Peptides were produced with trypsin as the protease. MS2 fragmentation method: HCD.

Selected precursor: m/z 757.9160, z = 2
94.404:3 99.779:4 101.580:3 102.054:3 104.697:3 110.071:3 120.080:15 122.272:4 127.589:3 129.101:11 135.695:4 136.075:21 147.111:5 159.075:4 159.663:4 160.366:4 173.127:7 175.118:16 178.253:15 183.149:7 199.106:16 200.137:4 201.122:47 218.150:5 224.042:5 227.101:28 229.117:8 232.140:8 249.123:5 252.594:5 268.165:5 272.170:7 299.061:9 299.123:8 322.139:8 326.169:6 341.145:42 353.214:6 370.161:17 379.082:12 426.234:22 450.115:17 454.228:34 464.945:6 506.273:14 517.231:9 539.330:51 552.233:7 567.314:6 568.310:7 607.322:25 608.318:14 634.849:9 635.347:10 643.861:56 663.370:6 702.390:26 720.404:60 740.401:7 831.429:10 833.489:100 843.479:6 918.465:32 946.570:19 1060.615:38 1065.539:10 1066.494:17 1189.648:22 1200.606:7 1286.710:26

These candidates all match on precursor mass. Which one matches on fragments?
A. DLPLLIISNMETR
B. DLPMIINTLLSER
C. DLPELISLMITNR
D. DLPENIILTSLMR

D; DLPENIILTSLMR.

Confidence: 99%
Interpreted peaks: 102.054 immonium E | 175.118 y(1) | 199.106 internal-PE-CO | 201.122 a(2) | 227.101 internal-PE | 229.117 b(2) | 326.169 b(3) | 341.145 internal-PEN | 454.228 internal-LPEN | 506.273 y(4) | 552.233 b(5)-NH3 | 567.314 internal-PENII | 607.322 y(5) | 634.849 y(11)-H2O++ | 635.347 y(11)-NH3++ | 643.861 y(11)++ | 702.390 y(6)-H2O | 720.404 y(6) | 833.489 y(7) | 946.570 y(8) | 1060.615 y(9) | 1189.648 y(10) | 1286.710 y(11)